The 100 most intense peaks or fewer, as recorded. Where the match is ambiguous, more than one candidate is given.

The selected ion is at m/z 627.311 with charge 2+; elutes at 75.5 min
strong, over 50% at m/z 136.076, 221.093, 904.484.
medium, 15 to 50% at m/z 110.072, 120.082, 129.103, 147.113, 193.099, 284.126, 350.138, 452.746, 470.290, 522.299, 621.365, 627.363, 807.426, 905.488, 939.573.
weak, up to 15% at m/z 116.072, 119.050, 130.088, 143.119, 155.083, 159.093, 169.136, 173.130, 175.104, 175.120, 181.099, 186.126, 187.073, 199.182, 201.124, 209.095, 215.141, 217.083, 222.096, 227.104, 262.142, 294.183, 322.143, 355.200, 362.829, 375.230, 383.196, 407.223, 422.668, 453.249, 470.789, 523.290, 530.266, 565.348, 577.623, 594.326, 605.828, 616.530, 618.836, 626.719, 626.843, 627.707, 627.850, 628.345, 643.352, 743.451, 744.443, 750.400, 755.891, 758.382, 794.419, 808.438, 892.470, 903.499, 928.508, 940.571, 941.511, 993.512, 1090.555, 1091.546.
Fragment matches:
y(1) 147.113
y(2) 262.142
y(3) 375.230
y(4) 522.299
y(5) 621.365
y(6) 750.400
y(7) 807.426
y(8) 904.484
y(8)^2+ 452.746
y(10) 1090.555
b(2) 221.093
b(3) 350.138
y(1)-H2O 129.103
y(1)-NH3 130.088
a(2) 193.099
a(3) 322.143
internal-PG 155.083
internal-GE 187.073
internal-EP-H2O 209.095
internal-EP 227.104
internal-GEP 284.126
internal-PGEV 383.196
internal-PGEVF 530.266
internal-PGEVFI 643.352
imm(F) 120.082
imm(Y) 136.076
b(2) isotope 222.096
y(8)^2+ isotope 453.249
y(8) isotope 905.488
Potential peptides:
  YGEPGEVFIN[Deamidated]K 0.99
Modified residues: deamidation on N10 | Calculated monoisotopic mass: 1252.5976 Da | Intensity explained: 62% | Bonds covered: 10 of 10 | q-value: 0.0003 | Source protein: Splicing factor, proline- and glutamine-rich (SFPQ, P23246) | Taxon: Homo sapiens | Observed mass: 1252.607 Da

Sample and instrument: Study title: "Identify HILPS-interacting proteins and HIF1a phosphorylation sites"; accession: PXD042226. The sample under study is from Homo sapiens. For digestion, trypsin was used. The peptide ions were fragmented by HCD; the mass spectrometer was Q Exactive.